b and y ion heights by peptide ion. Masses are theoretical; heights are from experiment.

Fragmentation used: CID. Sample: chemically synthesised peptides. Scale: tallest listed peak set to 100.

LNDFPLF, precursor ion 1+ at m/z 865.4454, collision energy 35
[279.1703, 3] <y_2>
[343.1612, 7] <b_3>
[376.2231, 100] <y_3>
[490.2296, 19] <b_4>
[523.2915, 11] <y_4>
[587.2824, 10] <b_5>
[638.3184, 9] <y_5>
[700.3665, 44] <b_6>
[752.3614, 2] <y_6>

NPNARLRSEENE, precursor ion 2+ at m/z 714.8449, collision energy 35
[262.1034, 4] <y_2>
[397.1830, 4] <b_4>
[411.7383, 11] <b_7++>
[438.7065, 4] <y_7++>
[455.2543, 7] <b_8++>
[520.1885, 55] <y_4>
[552.2756, 11] <y_9++>
[553.2841, 13] <b_5>
[584.2969, 100] <b_10++>
[607.2206, 5] <y_5>
[609.2971, 27] <y_10++>
[641.3184, 40] <b_11++>
[657.8235, 20] <y_11++>
[666.3682, 22] <b_6>
[763.3217, 11] <y_6>
[822.4693, 4] <b_7>
[876.4058, 25] <y_7>
[1103.5439, 2] <y_9>

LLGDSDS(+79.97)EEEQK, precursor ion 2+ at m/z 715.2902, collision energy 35
[227.1754, 16] <b_2>
[275.1714, 13] <y_2>
[284.1969, 10] <b_3>
[399.2238, 30] <b_4>
[404.2140, 11] <y_3>
[472.6659, 5] <y_7++>
[486.2558, 9] <b_5>
[516.1819, 7] <y_8++>
[533.2566, 18] <y_4>
[573.6954, 6] <y_9++>
[601.2828, 33] <b_6>
[602.2061, 48] <y_10++>
[658.7481, 36] <y_11++>
[662.2991, 18] <y_5>
[829.2975, 17] <y_6>
[897.3237, 1] <b_8>
[944.3245, 14] <y_7>
[1026.3663, 5] <b_9>
[1031.3564, 35] <y_8>
[1146.3834, 15] <y_9>
[1155.4089, 8] <b_10>
[1203.4049, 100] <y_10>
[1283.4675, 11] <b_11>
[1316.4890, 2] <y_11>

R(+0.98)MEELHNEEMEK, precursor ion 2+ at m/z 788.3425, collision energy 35
[390.1656, 2] <y_6++>
[407.1959, 3] <y_3>
[418.1755, 2] <b_3>
[536.2385, 3] <y_4>
[585.2482, 1] <b_9++>
[644.2797, 3] <y_10++>
[660.3021, 2] <b_5>
[665.2811, 4] <y_5>
[709.8000, 100] <y_11++>
[715.2897, 2] <b_11++>
[779.3240, 43] <y_6>
[797.3610, 1] <b_6>
[916.3829, 15] <y_7>
[1029.4669, 5] <y_8>
[1040.4465, 2] <b_8>
[1158.5095, 4] <y_9>
[1169.4891, 3] <b_9>
[1287.5521, 4] <y_10>
[1300.5297, 1] <b_10>
[1418.5927, 3] <y_11>
[1429.5723, 2] <b_11>

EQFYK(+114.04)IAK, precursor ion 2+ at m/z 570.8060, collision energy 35
[218.1499, 27] <y_2>
[258.1085, 27] <b_2>
[331.2340, 54] <y_3>
[368.7213, 2] <y_5++>
[405.1768, 11] <b_3>
[442.2554, 59] <y_6++>
[462.2347, 2] <b_6++>
[497.7533, 11] <b_7++>
[506.2847, 57] <y_7++>
[573.3719, 2] <y_4>
[736.4352, 86] <y_5>
[810.3781, 3] <b_5>
[883.5036, 100] <y_6>
[923.4622, 10] <b_6>
[994.4993, 26] <b_7>
[1011.5622, 4] <y_7>

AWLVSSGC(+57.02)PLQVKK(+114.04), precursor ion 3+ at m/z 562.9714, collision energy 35
[258.1237, 22] <b_2>
[261.1557, 3] <y_1>
[371.2078, 14] <b_3>
[389.2507, 3] <y_2>
[413.7609, 9] <y_6++>
[470.2762, 9] <b_4>
[488.3191, 4] <y_3>
[493.7762, 3] <y_7++>
[522.2869, 10] <y_8++>
[609.3190, 29] <y_10++>
[616.3777, 4] <y_4>
[644.3402, 2] <b_6>
[658.8532, 35] <y_11++>
[701.3617, 1] <b_7>
[715.3952, 100] <y_12++>
[729.4617, 1] <y_5>
[826.5145, 5] <y_6>
[861.3923, 2] <b_8>

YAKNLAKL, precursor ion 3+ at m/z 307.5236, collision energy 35
[132.1019, 3] <y_1>
[222.6627, 7] <y_4++>
[235.1077, 7] <b_2>
[239.1264, 2] <b_4++>
[260.1969, 9] <y_2>
[279.6841, 1] <y_5++>
[331.2340, 34] <y_3>
[343.7316, 29] <y_6++>
[363.2027, 2] <b_3>
[379.2502, 100] <y_7++>
[395.2345, 5] <b_7++>
[444.3181, 8] <y_4>
[477.2456, 5] <b_4>
[558.3610, 2] <y_5>

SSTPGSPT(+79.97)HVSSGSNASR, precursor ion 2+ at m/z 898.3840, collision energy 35
[333.1881, 2] <y_3>
[447.2310, 1] <y_4>
[501.2416, 2] <y_10++>
[516.2133, 3] <b_10++>
[517.2253, 2] <b_6>
[534.2631, 3] <y_5>
[559.7293, 1] <b_11++>
[591.2845, 16] <y_6>
[614.2780, 2] <b_7>
[640.2750, 5] <y_12++>
[675.2721, 2] <b_14++>
[678.3165, 12] <y_7>
[683.7910, 6] <y_13++>
[712.3017, 90] <y_14++>
[732.2936, 1] <b_15++>
[760.8281, 100] <y_15++>
[765.3486, 37] <y_8>
[767.8121, 3] <b_16++>
[795.2921, 3] <b_8>
[811.3519, 16] <y_16++>
[864.4170, 17] <y_9>
[932.3510, 2] <b_9>
[1001.4759, 21] <y_10>
[1031.4193, 9] <b_10>
[1118.4514, 2] <b_11>
[1182.4899, 6] <y_11>
[1205.4834, 2] <b_12>
[1262.5049, 1] <b_13>
[1279.5427, 12] <y_12>
[1366.5747, 1] <y_13>
[1423.5962, 2] <y_14>
[1520.6489, 3] <y_15>
[1534.6169, 1] <b_16>
[1621.6489, 1] <b_17>